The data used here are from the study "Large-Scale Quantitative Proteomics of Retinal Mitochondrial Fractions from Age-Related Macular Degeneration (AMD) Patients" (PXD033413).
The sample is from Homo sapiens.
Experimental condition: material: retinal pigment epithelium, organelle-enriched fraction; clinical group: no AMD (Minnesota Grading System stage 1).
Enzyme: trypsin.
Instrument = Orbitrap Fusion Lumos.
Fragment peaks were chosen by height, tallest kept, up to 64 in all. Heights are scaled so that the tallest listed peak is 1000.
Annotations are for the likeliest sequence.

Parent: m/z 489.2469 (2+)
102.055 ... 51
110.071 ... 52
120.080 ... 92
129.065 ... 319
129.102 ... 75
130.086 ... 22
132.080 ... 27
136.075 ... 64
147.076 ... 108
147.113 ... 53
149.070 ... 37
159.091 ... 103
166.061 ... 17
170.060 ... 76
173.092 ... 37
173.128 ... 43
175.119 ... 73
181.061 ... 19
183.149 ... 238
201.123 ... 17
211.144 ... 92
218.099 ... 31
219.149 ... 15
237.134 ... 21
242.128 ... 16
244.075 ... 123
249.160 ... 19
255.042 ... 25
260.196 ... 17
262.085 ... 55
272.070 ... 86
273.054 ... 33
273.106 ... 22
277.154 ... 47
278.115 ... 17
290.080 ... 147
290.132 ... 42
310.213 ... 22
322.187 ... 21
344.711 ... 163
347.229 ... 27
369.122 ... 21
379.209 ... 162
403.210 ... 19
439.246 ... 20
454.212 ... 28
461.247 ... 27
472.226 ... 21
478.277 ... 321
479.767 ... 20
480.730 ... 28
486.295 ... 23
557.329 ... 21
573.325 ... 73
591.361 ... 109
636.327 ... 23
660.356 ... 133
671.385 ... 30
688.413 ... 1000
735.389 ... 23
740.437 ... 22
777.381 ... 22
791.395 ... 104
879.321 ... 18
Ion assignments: 175.119: y1, 322.187: y2, 379.209: y3, 478.277: y4, 591.361: y5, 688.413: y6, 344.711: y6(2+), 290.080: b2, 461.247: y4-NH3, 671.385: y6-NH3, 272.070: b2-H2O, 369.122: b3-H2O, 102.055: a1, 262.085: a2, 480.730: precursor-NH3(2+), 183.149: internal-PI-CO, 211.144: internal-PI, 310.213: internal-PIV, 120.080: imm. F
Top candidate: EC(cam)PIVGFR
Chance of being right: 99%
Modified residues: carbamidomethylation on C2
Precursor error: -0.8 ppm
Cleavages seen: 6 of 7
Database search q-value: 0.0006
Observed mass: 976.479 Da